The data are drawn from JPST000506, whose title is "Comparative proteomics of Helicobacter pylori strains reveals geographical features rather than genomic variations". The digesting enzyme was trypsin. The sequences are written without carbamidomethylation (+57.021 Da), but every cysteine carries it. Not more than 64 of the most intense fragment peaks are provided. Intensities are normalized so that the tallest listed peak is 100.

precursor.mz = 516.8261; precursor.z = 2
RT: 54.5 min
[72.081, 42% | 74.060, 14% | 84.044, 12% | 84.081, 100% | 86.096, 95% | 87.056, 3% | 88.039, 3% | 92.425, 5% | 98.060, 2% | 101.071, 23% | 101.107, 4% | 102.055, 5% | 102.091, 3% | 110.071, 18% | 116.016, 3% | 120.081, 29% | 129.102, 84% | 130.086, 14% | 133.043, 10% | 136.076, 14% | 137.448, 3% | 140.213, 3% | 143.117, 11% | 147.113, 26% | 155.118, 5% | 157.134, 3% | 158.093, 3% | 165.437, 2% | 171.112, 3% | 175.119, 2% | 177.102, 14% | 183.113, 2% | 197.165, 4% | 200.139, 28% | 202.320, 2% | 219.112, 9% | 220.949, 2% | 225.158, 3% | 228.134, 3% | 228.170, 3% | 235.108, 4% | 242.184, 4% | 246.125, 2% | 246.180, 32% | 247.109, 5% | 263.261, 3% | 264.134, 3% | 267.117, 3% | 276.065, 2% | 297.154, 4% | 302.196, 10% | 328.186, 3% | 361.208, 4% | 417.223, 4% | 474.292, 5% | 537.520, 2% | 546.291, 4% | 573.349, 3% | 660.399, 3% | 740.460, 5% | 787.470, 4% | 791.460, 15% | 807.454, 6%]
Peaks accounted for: 147.113 y1 +K | 246.180 y2 +V | 361.208 y3 +D | 474.292 y4 +L | 573.349 y5 +V | 791.460 y7 +FA | 242.184 b2 +KL | 787.470 b7 | 129.102 y1-H2O | 130.086 y1-NH3 | 228.170 y2-H2O | 225.158 b2-NH3 | 101.107 a1 | 328.186 int(VLD) | 72.081 imm(V) | 84.081 imm(K-NH3) | 86.096 imm(L/I) | 88.039 imm(D) | 120.081 imm(F)
Top hit: KLFAVLDVK
How sure: 0.99
Modifications: none; Elemental formula: C50H85N11O12; Error: -0.3 ppm; Intensity explained: 64%; Cleavages seen: 6 of 8; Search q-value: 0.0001; Neutral mass: 1031.638 Da; Order not fixed by the main ion series: K1-L2, F3-A4